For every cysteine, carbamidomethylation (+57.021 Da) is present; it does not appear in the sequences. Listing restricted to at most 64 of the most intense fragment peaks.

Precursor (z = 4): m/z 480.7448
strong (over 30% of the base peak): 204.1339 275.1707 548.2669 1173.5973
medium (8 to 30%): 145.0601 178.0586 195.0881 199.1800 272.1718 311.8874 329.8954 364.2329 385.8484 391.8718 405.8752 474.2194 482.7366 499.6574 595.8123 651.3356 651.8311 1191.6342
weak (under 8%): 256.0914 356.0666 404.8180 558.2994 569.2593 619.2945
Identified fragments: 204.13 y(2)+; 275.17 y(3)+; 548.27 y(6)+; 364.23 b(3)+; 1173.60 b(11)+; 391.87 b(11)+++; 651.34 b(12)++; 474.22 y(5)-NH3+; 199.18 a(2)+; 145.06 int GS; 195.09 int HG
ID: LIHHGVHHGANQAGSEAGK (0.90)
Elemental formula: C81H126N30O25
Monoisotopic mass: 1918.9510 Da
Mass error: -0.5 ppm
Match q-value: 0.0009
Protein: Suprabasin (SBSN, Q6UWP8)
Location: 133-151
Measured neutral mass: 1918.950 Da

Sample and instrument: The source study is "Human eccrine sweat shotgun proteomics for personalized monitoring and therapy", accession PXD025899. Sample: Homo sapiens. Sample conditions: material: eccrine sweat; clinical group: healthy. Protease used: trypsin. The spectra were recorded on Q Exactive Plus. These are deconvoluted peaks, so an ion of higher charge, the precursor included, can appear at its 1+ m/z.